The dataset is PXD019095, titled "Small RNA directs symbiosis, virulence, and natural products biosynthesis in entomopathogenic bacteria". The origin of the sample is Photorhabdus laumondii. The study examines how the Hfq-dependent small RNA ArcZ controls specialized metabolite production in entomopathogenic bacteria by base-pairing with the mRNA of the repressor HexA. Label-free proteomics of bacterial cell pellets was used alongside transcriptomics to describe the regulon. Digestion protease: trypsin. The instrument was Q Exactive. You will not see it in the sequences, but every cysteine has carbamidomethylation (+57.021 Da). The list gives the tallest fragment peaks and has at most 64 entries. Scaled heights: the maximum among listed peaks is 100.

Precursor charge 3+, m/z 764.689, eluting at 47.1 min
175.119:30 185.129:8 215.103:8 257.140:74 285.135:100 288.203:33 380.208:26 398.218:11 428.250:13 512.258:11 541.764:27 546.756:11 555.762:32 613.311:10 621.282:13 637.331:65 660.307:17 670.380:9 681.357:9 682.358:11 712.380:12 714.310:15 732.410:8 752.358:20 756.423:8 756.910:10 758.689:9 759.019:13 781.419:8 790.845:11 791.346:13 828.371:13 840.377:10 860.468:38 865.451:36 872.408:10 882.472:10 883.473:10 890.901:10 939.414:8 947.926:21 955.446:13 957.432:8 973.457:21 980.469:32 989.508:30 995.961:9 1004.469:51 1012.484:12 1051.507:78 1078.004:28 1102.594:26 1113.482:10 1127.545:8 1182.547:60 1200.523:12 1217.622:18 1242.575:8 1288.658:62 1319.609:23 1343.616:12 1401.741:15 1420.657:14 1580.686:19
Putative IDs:
1. HFLNTVCTHMADLDYGELR - 99%
Calculated mass: 2291.0463 Da; Share of listed intensity explained: 70%; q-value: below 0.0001; Protein's organism: Photorhabdus laumondii; Measured neutral mass: 2291.045 Da; Residues whose order the peaks leave open: Y15-E17
Peak labels: {"175.119": "y1", "257.140": "a2", "285.135": "b2", "288.203": "y2", "380.208": "b3-H2O", "398.218": "b3", "428.250": "internal LNTV", "512.258": "b4", "546.756": "b9-H2O 2+", "555.762": "b9 2+", "613.311": "b5", "621.282": "b10 2+", "637.331": "y5", "660.307": "y11 2+", "712.380": "b6", "714.310": "b12 2+", "752.358": "y6", "758.689": "precursor-H2O 3+", "759.019": "precursor-NH3 3+", "790.845": "y13 2+", "791.346": "y13 2+ 13C", "828.371": "b14 2+", "840.377": "y14 2+", "872.408": "b7", "890.901": "y15 2+", "939.414": "y16-NH3 2+", "947.926": "y16 2+", "955.446": "b8-H2O", "973.457": "b8", "980.469": "y8", "995.961": "y17-NH3 2+", "1004.469": "y17 2+", "1051.507": "y9", "1078.004": "y18 2+", "1182.547": "y10", "1319.609": "y11", "1420.657": "y12", "1580.686": "y13"}